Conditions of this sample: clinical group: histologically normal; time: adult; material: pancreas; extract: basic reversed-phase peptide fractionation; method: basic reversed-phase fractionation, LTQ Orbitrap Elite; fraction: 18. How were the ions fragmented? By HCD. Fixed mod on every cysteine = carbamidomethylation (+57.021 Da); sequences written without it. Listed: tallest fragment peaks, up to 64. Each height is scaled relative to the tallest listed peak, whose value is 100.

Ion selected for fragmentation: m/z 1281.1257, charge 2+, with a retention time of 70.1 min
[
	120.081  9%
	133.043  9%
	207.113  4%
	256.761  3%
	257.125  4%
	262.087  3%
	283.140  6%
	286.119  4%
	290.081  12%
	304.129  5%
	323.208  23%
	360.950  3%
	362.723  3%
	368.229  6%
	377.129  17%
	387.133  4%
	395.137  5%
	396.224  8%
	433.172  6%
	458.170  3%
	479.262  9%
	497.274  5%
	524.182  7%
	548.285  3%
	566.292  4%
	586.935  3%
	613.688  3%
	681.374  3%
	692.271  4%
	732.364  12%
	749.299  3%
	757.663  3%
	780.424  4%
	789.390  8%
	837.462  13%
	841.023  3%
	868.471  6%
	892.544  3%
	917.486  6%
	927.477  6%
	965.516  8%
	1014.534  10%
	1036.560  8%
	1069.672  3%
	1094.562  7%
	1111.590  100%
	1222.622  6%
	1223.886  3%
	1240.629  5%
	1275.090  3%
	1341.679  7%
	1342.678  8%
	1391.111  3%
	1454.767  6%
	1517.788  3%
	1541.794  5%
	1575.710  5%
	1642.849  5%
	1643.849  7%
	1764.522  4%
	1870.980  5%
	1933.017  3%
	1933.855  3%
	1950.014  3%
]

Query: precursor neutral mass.
First m/z − 1.00728, then × 2: 2560.237 Da.

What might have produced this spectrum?
FSCEPAGGLTSLTEPPKGPGFGVQAG
Confidence in the match: 99%
Also possible: none found

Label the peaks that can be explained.
y8	732.36
y9	789.39
y10	917.49
y11	1014.53
y12	1111.59
y13	1240.63
y14	1341.68
y15	1454.77
y16	1541.79
y17	1642.85
b3	395.14
b4	524.18
b6	692.27
b7	749.30
y3-H2O	257.13
y12-NH3	1094.56
y13-H2O	1222.62
b3-H2O	377.13
a2	207.11
internal CE-CO	262.09
internal PAGG	283.14
internal CE	290.08
internal PPK	323.21
internal CEP	387.13
internal PAGGL	396.22
internal CEPA	458.17
internal PAGGLT	497.27
imm(F)	120.08
imm(C(cam))	133.04
y14 iso1	1342.68
y17 iso1	1643.85

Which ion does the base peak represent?
Ion y12 is the peak at m/z 1111.590: the last 12 residues (PPKGPGFGVQAG), charge 1+.